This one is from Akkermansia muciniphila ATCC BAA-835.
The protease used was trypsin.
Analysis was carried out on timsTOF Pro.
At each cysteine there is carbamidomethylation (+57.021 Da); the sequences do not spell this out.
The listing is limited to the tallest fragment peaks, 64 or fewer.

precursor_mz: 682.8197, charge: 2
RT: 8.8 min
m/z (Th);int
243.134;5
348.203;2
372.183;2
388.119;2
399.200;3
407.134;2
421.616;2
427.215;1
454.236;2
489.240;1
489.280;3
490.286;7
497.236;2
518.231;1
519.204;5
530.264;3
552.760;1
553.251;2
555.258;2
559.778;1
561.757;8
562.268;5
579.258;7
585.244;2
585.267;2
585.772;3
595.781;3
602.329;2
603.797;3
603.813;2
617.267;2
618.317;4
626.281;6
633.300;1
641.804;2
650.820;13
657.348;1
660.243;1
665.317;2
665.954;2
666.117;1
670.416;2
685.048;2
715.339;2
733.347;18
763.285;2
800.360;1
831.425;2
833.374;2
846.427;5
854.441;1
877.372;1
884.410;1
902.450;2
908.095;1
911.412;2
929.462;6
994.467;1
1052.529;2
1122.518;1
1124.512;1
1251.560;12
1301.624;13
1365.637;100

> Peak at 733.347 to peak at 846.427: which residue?
The gap amounts to 113.080; the matching residue is leucine or isoleucine (L/I) at residue mass 113.084.

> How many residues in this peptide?
11 amino acid residues.

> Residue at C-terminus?
R, arginine.

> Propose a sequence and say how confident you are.
LEEM[Oxidation]LDEAKDR (firm)

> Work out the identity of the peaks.
m/z 243.134: b2
m/z 372.183: b3
m/z 489.280: y4
m/z 497.236: y8++
m/z 519.204: b4
m/z 552.760: y9-H2O++
m/z 553.251: y9-NH3++
m/z 561.757: y9++
m/z 617.267: y10-H2O++
m/z 618.317: y5
m/z 626.281: y10++
m/z 650.820: p-CH4SO++
m/z 715.339: y6-H2O
m/z 733.347: y6
m/z 846.427: y7
m/z 1122.518: y9
m/z 1251.560: y10

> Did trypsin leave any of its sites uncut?
Missed cleavage count: 1; located after K9.

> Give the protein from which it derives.
Uncharacterized protein (Amuc_0513, B2UNY1), residues 276 to 286.

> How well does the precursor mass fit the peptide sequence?
Error -3.0 ppm vs. calculated m/z 682.8217.